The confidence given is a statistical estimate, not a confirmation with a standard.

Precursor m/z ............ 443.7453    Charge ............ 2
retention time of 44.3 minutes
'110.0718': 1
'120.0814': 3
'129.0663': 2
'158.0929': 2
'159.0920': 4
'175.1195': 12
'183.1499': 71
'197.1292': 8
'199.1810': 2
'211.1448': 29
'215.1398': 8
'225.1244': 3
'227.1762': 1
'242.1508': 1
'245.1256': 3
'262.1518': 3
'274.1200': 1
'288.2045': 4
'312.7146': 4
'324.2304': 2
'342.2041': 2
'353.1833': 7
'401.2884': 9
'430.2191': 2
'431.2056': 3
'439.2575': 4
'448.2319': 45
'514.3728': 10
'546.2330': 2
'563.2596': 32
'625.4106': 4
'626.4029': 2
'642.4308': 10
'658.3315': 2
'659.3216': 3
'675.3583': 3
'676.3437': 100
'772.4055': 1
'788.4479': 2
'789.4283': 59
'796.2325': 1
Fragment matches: y1 +R (175.1195), y2 +S (262.1518), y3 +W (448.2319), y4 +N(deam) (563.2596), y5 +L (676.3437), y6 +L (789.4283), b2 +PL (211.1448), b3 +L (324.2304), b4 +N(deam) (439.2575), y1-NH3 (158.0929), y2-NH3 (245.1256), y3-H2O (430.2191), y3-NH3 (431.2056), y4-NH3 (546.2330), y5-H2O (658.3315), y5-NH3 (659.3216), y6-NH3 (772.4055), a2 (183.1499), internal LL-CO (199.1810), internal LL (227.1762), internal WS (274.1200), internal LLN(deam) (342.2041), imm. W (159.0920)
First choice: PLLN(deam)WSR (0.99)
PTMs: deamidation on N4 | Precursor mass error: +5.9 ppm | Share of listed intensity explained: 82% | Bond coverage: 6 of 6 | Organism: Homo sapiens

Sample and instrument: The sample is from Homo sapiens. Peptides were produced with trypsin as the protease. How were the ions fragmented? By HCD.